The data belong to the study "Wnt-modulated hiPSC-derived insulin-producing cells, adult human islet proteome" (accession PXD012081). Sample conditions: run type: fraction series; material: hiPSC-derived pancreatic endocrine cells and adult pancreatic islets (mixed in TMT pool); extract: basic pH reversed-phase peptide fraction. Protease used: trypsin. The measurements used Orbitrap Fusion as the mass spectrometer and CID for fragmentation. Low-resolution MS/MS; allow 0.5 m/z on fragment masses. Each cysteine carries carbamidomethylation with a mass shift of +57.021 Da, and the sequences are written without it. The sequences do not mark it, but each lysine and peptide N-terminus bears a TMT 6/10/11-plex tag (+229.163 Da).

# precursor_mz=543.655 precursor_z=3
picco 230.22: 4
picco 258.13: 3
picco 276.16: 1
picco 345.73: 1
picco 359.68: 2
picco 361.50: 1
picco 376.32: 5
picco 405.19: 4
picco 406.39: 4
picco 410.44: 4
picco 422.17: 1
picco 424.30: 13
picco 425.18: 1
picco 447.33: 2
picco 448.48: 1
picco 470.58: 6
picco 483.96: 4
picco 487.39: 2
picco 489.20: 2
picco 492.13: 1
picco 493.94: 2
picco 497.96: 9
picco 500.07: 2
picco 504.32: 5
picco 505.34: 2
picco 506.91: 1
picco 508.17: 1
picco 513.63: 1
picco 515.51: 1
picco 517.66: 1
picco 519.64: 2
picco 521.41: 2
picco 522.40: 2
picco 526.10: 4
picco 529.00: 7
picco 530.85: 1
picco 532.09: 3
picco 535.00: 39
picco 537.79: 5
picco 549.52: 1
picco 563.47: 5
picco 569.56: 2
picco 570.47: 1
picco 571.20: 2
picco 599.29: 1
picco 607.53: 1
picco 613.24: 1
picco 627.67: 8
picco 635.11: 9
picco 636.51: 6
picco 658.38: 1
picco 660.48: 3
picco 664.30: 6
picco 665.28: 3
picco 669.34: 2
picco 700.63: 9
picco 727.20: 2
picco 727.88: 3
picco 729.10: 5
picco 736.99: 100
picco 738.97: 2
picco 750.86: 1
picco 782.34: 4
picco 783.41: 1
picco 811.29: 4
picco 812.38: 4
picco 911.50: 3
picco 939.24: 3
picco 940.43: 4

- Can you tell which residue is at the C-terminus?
  That is lysine (K).

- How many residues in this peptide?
  7 amino acid residues.

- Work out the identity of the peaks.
  y1 +K = 376.32, y2 +Q = 504.32, y4 +FM = 782.34, y5 +E = 911.50, b3++ +MKE = 424.30, b4++ +F = 497.96, b5++ +M = 563.47, b6++ +Q = 627.67, b2-H2O = 700.63, y6++ or y3 = 635.11, y2 M+1 = 505.34, y4 M+1 = 783.41

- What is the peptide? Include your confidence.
  MKEFMQK
P(correct): 99%
Also possible: nothing close

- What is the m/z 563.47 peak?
  The peak at m/z 563.47 is assigned to b5++, which represents the first 5 residues (MKEFM), charge 2+.

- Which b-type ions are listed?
  b3, b4, b5 and b6.